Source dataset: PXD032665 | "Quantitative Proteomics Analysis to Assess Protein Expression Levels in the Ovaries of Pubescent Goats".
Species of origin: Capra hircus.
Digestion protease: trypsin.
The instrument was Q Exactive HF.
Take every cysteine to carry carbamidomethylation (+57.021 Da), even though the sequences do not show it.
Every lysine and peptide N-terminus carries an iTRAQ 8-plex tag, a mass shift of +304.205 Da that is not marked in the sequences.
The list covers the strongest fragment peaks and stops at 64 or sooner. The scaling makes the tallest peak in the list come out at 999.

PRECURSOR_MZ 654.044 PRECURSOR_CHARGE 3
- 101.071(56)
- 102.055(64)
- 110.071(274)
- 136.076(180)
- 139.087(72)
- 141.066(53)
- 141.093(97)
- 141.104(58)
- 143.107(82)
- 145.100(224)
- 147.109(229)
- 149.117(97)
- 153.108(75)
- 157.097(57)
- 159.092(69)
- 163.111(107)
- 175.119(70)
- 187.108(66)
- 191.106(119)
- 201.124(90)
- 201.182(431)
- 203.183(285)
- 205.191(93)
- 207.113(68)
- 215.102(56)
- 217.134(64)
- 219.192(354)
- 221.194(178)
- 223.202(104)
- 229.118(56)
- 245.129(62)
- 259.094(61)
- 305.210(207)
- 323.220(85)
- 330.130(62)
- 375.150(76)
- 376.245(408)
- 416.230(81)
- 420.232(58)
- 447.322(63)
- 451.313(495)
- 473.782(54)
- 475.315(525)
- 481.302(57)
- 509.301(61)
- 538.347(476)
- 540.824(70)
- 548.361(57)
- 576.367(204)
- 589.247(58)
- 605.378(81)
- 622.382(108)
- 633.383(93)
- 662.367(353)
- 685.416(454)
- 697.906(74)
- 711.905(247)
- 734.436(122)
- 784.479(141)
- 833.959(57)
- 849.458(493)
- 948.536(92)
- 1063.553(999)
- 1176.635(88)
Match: AVTGTDVDIVFSK 0.99
Calculated monoisotopic mass: 1959.1138 Da; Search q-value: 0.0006; Residues the ladder does not order: V7-D8
Marked peaks:
451.313,y(1) +K
538.347,y(2) +S
685.416,y(3) +F
784.479,y(4) +V
376.245,b(1) +A
475.315,b(2) +V
576.367,b(3) +T
633.383,b(4) +G
734.436,b(5) +T
849.458,b(6) +D
1063.553,b(8) +VD
1176.635,b(9) +I
447.322,a(2)
187.108,DV-CO internal
201.124,VT internal
215.102,DV internal
229.118,DI internal
330.130,DVD internal
375.150,TGTD internal
305.210,whole tag